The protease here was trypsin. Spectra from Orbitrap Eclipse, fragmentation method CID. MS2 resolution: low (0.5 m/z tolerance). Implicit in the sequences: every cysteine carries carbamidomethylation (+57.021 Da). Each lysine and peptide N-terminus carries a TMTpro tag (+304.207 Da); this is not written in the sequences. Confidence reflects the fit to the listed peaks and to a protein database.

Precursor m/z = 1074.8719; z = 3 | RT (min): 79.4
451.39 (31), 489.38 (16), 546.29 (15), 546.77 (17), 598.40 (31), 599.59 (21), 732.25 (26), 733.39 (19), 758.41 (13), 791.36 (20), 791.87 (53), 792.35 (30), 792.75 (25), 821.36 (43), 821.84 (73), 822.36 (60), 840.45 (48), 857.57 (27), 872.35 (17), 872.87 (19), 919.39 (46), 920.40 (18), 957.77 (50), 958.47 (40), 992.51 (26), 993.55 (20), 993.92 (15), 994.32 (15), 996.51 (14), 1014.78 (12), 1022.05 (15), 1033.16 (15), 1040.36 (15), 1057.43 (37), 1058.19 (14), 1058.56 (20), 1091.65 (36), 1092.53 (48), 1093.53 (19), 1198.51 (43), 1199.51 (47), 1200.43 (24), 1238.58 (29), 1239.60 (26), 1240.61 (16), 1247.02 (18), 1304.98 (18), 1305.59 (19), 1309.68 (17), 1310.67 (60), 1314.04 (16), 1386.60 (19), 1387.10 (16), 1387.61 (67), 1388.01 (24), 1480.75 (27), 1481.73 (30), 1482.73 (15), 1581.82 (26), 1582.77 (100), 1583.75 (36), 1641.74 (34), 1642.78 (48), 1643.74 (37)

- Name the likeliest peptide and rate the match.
  ALNEPYVFAGNTPCSVDDQGGQFK, 99%

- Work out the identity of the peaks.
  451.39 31 y1
489.38 16 b2
546.29 15 unknown
546.77 17 unknown
598.40 31 y2
599.59 21 unknown
732.25 26 b4
733.39 19 unknown
758.41 13 unknown
791.36 20 unknown
791.87 53 b12++
792.35 30 unknown
792.75 25 unknown
821.36 43 unknown
821.84 73 y12++
822.36 60 y5-H2O
840.45 48 y5
857.57 27 unknown
872.35 17 y13++
872.87 19 unknown
919.39 46 unknown
920.40 18 unknown
957.77 50 y15++
958.47 40 unknown
992.51 26 b6
993.55 20 b6 isotope
993.92 15 unknown
994.32 15 unknown
996.51 14 unknown
1014.78 12 unknown
1022.05 15 unknown
1033.16 15 unknown
1040.36 15 unknown
1057.43 37 unknown
1058.19 14 unknown
1058.56 20 unknown
1091.65 36 b7
1092.53 48 unknown
1093.53 19 unknown
1198.51 43 y8
1199.51 47 unknown
1200.43 24 unknown
1238.58 29 b8
1239.60 26 b8 isotope
1240.61 16 unknown
1247.02 18 unknown
1304.98 18 unknown
1305.59 19 unknown
1309.68 17 b9
1310.67 60 y21++
1314.04 16 unknown
1386.60 19 b23++
1387.10 16 unknown
1387.61 67 unknown
1388.01 24 unknown
1480.75 27 b11
1481.73 30 b11 isotope
1482.73 15 unknown
1581.82 26 b12
1582.77 100 unknown
1583.75 36 unknown
1641.74 34 y12
1642.78 48 unknown
1643.74 37 unknown

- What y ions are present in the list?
  y1, y2, y5, y8, y12, y13, y15 and y21.

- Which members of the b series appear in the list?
  b2, b4, b6, b7, b8, b9, b11, b12 and b23.